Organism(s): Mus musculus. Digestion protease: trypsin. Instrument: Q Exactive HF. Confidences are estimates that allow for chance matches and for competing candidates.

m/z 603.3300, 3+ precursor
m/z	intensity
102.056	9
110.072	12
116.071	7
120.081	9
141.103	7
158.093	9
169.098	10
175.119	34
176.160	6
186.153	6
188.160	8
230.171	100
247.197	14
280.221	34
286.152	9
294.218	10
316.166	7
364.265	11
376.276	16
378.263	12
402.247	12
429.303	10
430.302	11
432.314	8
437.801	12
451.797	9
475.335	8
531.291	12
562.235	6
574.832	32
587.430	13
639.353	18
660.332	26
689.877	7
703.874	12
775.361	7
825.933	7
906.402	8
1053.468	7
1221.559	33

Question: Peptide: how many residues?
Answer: The peptide has 11 residues.

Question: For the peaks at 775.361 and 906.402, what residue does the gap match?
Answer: A gap of 131.041 fits methionine (M), residue mass 131.040.

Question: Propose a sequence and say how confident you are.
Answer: (+229.16)-K(+229.16)PAFMDEEVQR
Probability: 90%

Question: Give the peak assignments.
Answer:
175.119	y1
402.247	y3
531.291	y4
660.332	y5
775.361	y6
906.402	y7
1053.468	y8
1221.559	y10
587.430	b1
294.218	b1 2+
378.263	b3 2+
451.797	b4 2+
574.832	b6 2+
639.353	b7 2+
703.874	b8 2+
158.093	y1-NH3
286.152	y2-NH3
141.103	int. PA-CO
169.098	int. PA
316.166	int. PAF
562.235	int. PAFMD
102.056	imm(E)
120.081	imm(F)
230.171	whole tag

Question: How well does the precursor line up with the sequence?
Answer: A theoretical m/z of 603.3307 puts the error at -1.2 ppm.

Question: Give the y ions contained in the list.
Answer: y1, y3, y4, y5, y6, y7, y8 and y10.

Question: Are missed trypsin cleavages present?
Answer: Zero.